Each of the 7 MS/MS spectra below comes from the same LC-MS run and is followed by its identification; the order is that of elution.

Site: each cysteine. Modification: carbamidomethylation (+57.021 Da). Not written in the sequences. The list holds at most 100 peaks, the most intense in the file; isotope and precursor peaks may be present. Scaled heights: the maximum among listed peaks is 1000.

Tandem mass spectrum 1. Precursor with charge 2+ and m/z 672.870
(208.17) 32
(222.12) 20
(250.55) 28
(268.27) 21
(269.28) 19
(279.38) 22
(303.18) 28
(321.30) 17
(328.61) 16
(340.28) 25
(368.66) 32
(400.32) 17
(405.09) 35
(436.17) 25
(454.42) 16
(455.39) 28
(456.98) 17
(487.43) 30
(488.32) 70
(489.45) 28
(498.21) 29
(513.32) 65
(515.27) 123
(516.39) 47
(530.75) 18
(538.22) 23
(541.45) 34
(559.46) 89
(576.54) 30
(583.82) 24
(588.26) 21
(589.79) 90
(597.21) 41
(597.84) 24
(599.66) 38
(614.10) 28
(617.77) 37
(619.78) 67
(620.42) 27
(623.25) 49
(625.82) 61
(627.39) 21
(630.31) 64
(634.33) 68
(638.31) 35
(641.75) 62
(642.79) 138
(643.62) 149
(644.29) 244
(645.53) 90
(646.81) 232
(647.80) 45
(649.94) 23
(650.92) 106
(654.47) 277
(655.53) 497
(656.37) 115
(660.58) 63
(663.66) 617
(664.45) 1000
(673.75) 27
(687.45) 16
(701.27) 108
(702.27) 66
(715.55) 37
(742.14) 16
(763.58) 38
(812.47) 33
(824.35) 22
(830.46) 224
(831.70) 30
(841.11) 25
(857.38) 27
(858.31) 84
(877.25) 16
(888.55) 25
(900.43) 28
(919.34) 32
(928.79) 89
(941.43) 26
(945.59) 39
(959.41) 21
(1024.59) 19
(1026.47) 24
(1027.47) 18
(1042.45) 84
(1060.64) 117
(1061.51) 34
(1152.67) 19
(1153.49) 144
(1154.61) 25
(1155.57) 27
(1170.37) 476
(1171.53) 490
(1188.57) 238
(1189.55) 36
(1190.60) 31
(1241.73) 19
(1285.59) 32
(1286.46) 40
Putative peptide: RKTEEAAAANKR
How sure: confident, 99%
Backbone bonds with an ion: 10 of 11
Fragment ions: y2 (303.18) | y4 (488.32) | y5 (559.46) | y6 (630.31) | y7 (701.27) | y8 (830.46) | y9 (959.41) | y10 (1060.64) | y11 (1188.57) | b4 (515.27) | b5 (644.29) | b6 (715.55) | b8 (857.38) | b10 (1042.45) | b11 (1170.37) | y8-18 (812.47) | y9-18 (941.43) | y11-17 (1171.53) | b2-17 (268.27) | b4-17 (498.21) | b5-17 (627.39) | b11-17 (1153.49) | prec-18(2+) (663.66) | y4 M+1 (489.45) | b4 M+1 (516.39) | y10 M+1 (1061.51) | b11-17 M+1 (1154.61) | y11 M+1 (1189.55)

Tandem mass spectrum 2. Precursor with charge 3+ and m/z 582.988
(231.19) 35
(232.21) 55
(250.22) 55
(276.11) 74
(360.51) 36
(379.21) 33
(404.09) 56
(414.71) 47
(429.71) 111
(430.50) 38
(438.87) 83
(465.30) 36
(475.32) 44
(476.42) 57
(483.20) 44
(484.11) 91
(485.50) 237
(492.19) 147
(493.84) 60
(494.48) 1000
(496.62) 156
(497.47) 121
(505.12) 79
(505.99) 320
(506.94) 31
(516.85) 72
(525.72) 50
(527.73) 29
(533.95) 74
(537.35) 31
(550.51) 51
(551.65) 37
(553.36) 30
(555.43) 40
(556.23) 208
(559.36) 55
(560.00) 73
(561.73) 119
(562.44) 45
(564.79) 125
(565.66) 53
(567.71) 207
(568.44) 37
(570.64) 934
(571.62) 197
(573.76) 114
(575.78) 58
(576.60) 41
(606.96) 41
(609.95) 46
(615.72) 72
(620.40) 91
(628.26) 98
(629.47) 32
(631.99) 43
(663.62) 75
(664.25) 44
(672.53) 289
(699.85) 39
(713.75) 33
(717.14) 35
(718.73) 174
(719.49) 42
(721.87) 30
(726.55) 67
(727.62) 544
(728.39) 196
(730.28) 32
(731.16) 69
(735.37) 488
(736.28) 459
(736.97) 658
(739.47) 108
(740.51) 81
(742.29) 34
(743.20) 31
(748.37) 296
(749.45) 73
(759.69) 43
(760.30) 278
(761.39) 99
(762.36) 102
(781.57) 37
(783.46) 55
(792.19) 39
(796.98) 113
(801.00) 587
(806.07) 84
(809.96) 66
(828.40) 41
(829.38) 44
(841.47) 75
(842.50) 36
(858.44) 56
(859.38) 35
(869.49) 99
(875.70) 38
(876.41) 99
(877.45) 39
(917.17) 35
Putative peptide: FKQLQDEREAVQKK
How sure: confident, 99%
Backbone bonds with an ion: 4 of 13
Protein: Isoform 2 of Spectrin beta chain, non-erythrocytic 1 (SPTBN1, Q01082-3)
Fragment ions: y7 (858.44) | y7(2+) (429.71) | y8(2+) (494.48) | y11(2+) (672.53) | b2 (276.11) | b6 (760.30) | b5-17 (628.26) | b6 M+1 (761.39) | y7 M+1 (859.38)

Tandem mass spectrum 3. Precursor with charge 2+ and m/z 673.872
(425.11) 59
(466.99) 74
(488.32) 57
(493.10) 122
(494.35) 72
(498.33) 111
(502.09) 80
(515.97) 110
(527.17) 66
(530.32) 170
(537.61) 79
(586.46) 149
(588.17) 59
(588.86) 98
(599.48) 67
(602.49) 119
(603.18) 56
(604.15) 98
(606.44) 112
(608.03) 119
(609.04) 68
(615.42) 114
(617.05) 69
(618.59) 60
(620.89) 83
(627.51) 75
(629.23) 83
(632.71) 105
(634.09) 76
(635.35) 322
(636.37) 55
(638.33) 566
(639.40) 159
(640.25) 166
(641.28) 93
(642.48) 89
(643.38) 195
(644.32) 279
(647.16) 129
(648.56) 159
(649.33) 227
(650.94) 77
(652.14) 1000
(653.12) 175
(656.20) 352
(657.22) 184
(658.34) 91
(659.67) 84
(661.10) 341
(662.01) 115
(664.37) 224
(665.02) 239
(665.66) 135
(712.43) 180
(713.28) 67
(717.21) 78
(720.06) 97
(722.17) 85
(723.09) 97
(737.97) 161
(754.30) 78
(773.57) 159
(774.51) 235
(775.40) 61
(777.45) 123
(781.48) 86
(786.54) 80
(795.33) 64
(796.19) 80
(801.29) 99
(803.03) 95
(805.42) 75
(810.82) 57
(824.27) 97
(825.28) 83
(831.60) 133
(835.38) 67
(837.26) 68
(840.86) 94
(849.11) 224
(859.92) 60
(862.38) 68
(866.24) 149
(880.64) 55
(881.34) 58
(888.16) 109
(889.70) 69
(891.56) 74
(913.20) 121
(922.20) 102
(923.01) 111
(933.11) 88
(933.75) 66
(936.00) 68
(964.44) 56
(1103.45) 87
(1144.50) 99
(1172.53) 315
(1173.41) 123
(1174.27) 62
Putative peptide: TGYAYRHPLIR
How sure: fairly confident, 90%
Backbone bonds with an ion: 3 of 10
Protein: Gamma-adducin (ADD3, Q9UEY8)
Fragment ions: y4 (498.33) | y5 (635.35) | b6 (712.43) | b10 (1172.53) | prec-18(2+) (665.02) | y5 M+1 (636.37) | b6 M+1 (713.28) | b10 M+1 (1173.41)

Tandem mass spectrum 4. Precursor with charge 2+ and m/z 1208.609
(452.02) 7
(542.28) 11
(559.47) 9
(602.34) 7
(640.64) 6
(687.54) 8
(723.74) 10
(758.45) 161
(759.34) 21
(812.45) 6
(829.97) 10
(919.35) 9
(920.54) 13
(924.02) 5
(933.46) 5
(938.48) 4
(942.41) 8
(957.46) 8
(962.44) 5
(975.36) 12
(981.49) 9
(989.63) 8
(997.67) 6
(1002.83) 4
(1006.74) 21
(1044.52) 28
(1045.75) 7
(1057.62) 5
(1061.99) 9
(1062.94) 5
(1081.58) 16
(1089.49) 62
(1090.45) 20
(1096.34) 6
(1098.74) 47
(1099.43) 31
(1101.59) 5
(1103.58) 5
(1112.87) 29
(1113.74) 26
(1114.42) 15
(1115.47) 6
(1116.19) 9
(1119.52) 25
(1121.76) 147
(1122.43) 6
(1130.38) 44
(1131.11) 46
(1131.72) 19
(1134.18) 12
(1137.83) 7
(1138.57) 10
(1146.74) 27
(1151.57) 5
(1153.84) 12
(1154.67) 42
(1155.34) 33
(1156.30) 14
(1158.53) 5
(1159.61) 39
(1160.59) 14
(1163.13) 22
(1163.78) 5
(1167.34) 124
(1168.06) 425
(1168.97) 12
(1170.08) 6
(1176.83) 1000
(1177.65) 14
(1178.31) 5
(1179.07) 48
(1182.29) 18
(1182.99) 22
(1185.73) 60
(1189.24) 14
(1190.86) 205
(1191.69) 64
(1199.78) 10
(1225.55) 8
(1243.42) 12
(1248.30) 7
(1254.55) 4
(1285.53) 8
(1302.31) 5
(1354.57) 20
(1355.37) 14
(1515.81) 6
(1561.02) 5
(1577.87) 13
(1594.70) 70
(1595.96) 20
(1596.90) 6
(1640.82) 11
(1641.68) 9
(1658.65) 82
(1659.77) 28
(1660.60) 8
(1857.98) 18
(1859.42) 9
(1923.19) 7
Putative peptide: M(ox)QEEVVRREEAAVDAQQQKR
How sure: fairly confident, 90%
Backbone bonds with an ion: 4 of 19
Protein: Plectin (PLEC, Q15149)
Fragment ions: y6 (758.45) | y17(2+) (1006.74) | b8 (1044.52) | b14 (1658.65) | b19(2+) (1121.76) | y6 M+1 (759.34) | b14 M+1 (1659.77)

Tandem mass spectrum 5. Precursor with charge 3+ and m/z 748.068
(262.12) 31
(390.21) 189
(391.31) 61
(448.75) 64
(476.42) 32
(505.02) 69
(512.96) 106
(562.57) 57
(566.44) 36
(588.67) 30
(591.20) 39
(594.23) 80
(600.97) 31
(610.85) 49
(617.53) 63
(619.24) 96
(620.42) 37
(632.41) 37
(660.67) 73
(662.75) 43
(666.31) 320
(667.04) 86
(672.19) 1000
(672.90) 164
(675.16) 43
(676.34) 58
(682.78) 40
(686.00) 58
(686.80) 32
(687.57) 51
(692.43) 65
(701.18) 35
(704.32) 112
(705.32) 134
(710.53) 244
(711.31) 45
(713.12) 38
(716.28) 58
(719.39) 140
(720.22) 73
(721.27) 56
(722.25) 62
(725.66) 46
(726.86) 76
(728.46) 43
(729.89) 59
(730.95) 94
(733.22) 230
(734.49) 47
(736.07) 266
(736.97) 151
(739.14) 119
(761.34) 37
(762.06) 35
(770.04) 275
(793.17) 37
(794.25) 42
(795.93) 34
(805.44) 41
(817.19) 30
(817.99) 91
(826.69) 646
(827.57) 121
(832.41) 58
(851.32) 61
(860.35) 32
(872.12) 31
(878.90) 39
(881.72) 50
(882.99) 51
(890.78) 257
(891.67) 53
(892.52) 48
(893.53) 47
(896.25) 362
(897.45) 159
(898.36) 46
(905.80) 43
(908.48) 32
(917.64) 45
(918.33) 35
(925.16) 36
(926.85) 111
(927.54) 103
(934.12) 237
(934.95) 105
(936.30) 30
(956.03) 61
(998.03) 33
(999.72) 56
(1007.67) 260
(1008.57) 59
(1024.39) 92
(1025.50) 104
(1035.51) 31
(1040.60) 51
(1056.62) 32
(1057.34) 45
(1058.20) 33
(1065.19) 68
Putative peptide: IDFSKLTSLNVKYNNDKSR
How sure: confident, 99%
Backbone bonds with an ion: 12 of 18
Fragment ions: y2 (262.12) | y3 (390.21) | y5 (619.24) | y6 (733.22) | y7 (896.25) | y8 (1024.39) | y8(2+) (512.96) | y12(2+) (719.39) | y13(2+) (770.04) | y14(2+) (826.69) | y15(2+) (890.78) | y15(3+) (594.23) | y16(2+) (934.12) | y17(2+) (1007.67) | y17(3+) (672.19) | b5 (591.20) | b6 (704.32) | b7 (805.44) | b16(2+) (926.85) | b18-18(2+) (1025.50) | y18(3+) or y12-18(2+) (710.53) | y3 M+1 (391.31) | y5 M+1 (620.42)

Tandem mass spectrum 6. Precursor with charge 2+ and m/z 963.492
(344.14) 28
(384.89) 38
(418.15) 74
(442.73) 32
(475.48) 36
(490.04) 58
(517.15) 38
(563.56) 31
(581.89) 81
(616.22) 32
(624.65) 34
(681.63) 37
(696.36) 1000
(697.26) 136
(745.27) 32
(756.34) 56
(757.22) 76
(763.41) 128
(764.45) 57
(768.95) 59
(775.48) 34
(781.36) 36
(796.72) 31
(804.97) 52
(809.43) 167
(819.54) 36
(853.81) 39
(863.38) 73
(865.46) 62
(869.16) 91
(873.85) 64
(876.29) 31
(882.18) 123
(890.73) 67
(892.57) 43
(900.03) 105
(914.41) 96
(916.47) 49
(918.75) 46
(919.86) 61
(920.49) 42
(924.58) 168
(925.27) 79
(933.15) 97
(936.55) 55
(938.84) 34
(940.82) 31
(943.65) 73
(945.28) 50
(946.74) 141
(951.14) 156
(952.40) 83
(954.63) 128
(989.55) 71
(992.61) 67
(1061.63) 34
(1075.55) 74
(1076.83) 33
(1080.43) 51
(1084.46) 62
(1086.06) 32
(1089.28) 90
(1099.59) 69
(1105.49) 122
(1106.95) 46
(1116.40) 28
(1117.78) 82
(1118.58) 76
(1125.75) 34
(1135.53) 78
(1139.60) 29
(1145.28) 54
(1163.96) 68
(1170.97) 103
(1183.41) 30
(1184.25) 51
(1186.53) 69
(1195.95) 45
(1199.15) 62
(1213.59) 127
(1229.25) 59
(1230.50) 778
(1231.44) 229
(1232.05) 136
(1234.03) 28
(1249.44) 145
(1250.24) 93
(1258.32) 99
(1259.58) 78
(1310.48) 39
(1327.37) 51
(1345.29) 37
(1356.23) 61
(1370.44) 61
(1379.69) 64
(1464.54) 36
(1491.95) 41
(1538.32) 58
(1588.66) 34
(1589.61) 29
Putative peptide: YRNFDIPKEMTGIWR
How sure: confident, 99%
Backbone bonds with an ion: 4 of 14
Protein: Chloride intracellular channel protein 4 (CLIC4, Q9Y696)
Fragment ions: y6 (763.41) | y9 (1117.78) | y10 (1230.50) | y14(2+) (882.18) | b5 (696.36) | b6 (809.43) | y9-18 (1099.59) | y10-17 (1213.59) | a6 (781.36) | prec-18(2+) (954.63) | b5 M+1 (697.26) | y6 M+1 (764.45) | y10 M+1 (1231.44)

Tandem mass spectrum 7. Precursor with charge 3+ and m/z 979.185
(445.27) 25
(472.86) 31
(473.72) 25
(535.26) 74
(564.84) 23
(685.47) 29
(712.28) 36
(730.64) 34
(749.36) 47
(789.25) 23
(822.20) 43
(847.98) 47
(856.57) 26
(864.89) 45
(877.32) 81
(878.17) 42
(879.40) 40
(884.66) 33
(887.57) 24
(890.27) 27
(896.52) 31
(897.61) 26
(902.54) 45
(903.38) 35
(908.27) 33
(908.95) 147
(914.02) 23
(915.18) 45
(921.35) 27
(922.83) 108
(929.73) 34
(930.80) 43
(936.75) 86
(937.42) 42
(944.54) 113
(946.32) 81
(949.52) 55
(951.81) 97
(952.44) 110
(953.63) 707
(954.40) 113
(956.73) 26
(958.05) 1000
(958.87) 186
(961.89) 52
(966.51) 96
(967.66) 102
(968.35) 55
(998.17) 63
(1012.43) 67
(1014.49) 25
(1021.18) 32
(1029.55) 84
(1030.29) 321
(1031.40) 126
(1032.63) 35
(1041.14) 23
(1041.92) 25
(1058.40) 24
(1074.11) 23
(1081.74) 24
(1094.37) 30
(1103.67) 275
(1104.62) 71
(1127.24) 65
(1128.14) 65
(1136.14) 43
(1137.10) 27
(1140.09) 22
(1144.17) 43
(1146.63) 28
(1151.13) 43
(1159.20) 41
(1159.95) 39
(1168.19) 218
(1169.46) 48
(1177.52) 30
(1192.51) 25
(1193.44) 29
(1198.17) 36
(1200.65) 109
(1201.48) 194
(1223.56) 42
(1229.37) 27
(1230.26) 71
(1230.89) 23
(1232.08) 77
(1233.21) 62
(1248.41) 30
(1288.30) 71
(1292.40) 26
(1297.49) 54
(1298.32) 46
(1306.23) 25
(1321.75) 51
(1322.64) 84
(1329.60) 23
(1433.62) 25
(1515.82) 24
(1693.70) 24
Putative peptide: VLMEKEFPGFLENQKDPLAVDKIM(ox)K
How sure: confident, 99%
Backbone bonds with an ion: 9 of 24
Protein: Protein S100-A10 (S100A10, P60903)
Fragment ions: y4 (535.26) | y6 (749.36) | y13 (1515.82) | y19(2+) (1103.67) | y20(2+) (1168.19) | y21(2+) (1232.08) | b7 (877.32) | b16(2+) (953.63) | b21(2+) (1201.48) | b23(2+) (1321.75) | b6-18 (712.28) | b16-18(2+) or y16-17(2+) (944.54) | y24(3+) or a8 (946.32) | y18(2+) or y9 (1030.29) | b7 M+1 (878.17)

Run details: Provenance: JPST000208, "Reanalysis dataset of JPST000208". Biological source: Homo sapiens. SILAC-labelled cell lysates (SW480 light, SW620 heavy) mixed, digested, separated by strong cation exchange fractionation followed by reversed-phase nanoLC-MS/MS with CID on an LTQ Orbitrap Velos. Experimental condition: material: cultured cells; health: colorectal cancer; mixed cell lines: SW480 (non-metastatic) and SW620 (metastatic). Cleavage enzyme: trypsin. Note that the instrument was LTQ Orbitrap Velos. Low-resolution MS/MS; allow 0.5 m/z on fragment masses.